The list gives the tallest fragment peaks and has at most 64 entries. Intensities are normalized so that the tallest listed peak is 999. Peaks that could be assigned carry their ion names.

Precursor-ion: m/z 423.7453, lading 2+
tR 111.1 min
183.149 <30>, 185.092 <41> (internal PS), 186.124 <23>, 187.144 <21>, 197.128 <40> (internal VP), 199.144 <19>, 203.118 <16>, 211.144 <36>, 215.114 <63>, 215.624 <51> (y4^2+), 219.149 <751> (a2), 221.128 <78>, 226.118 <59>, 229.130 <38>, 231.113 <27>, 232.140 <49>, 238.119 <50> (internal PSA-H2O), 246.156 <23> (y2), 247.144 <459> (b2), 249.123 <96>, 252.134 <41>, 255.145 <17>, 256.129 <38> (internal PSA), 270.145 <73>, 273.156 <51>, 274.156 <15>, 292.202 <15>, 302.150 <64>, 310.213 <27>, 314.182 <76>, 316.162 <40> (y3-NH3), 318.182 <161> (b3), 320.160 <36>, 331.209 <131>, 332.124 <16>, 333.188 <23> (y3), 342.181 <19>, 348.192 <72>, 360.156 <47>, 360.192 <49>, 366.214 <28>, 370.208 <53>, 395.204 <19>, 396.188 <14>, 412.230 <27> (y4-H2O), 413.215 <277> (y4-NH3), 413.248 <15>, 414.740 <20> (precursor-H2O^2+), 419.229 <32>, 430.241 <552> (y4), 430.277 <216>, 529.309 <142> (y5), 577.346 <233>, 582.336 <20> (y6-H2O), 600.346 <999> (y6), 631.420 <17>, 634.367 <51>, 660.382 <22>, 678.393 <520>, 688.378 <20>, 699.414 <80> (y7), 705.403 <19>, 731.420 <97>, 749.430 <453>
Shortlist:
1) FVAVPSAR (99%)
PTMs: none | Formula: C39H63N11O10 | Theoretical neutral mass: 845.4759 Da | Bonds covered: 6 of 7 | Source protein: CRISPR-associated protein, CT1975 family (CT1975, Q8KB23) | Residues: 247-254 | Species: Chlorobaculum tepidum | Order not shown by the fragments: A7-R8

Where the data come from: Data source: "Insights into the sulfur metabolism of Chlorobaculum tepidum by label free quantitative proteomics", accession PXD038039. Biological source: Chlorobaculum tepidum TLS. Sample conditions: material: whole cell lysate; time: 40 hours post incubation. Protease for the digest: trypsin. Tandem mass spectra were obtained by HCD.